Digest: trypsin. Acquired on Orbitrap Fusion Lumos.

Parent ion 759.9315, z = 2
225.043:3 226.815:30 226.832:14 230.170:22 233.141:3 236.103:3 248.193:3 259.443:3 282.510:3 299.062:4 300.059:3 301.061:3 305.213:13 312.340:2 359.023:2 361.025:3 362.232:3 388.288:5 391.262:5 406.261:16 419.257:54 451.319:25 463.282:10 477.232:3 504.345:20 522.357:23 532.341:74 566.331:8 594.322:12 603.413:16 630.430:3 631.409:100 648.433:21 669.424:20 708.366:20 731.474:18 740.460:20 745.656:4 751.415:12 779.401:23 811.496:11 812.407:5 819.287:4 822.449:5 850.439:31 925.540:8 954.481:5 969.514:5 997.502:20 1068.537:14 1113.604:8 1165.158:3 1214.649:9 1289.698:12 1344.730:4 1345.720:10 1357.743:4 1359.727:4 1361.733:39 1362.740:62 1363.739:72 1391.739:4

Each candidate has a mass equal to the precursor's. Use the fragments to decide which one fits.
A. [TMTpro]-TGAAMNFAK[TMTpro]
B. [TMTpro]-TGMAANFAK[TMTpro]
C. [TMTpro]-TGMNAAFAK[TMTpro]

Answer: C
Totals of matched b and y ions: 9 for A, 11 for B and 15 for C.

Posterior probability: 99%
Assignments:
451.32	y1
522.36	y2
669.42	y3
740.46	y4
811.50	y5
925.54	y6
1113.60	y8
406.26	b1
463.28	b2
594.32	b3
708.37	b4
779.40	b5
850.44	b6
997.50	b7
1068.54	b8
504.35	y2-H2O
566.33	a3
822.45	a6
969.51	a7
751.42	prec-NH3++
305.21	tag ion